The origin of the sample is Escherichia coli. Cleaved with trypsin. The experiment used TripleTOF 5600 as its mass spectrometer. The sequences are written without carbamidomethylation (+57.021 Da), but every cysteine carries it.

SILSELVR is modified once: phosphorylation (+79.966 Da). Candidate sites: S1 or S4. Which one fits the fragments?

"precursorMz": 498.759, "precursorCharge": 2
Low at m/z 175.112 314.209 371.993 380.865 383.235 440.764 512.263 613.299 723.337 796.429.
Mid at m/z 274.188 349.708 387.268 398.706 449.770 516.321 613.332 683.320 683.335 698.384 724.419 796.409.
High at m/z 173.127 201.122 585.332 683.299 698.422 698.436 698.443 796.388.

With the modification at S4, the peptide reads SILS(ph)ELVR. The assignment to S4 agrees with b2 at 201.122, y6 2+ at 398.706 and y6 at 796.388, while the assignment to S1 does not.

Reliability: almost certain, 99%
What each peak is: 698.422 = y6-H3PO4, 173.127 = a2, 796.388 = y6, 585.332 = y5-H3PO4, 201.122 = b2, 398.706 = y6 2+, 274.188 = y2, 349.708 = y6-H3PO4 2+, 449.770 = p-H3PO4 2+, 387.268 = y3, 683.320 = y5, 516.321 = y4, 724.419 = b7-H3PO4, 314.209 = b3, 383.235 = b4-H3PO4, 512.263 = b5-H3PO4, 723.337 = b6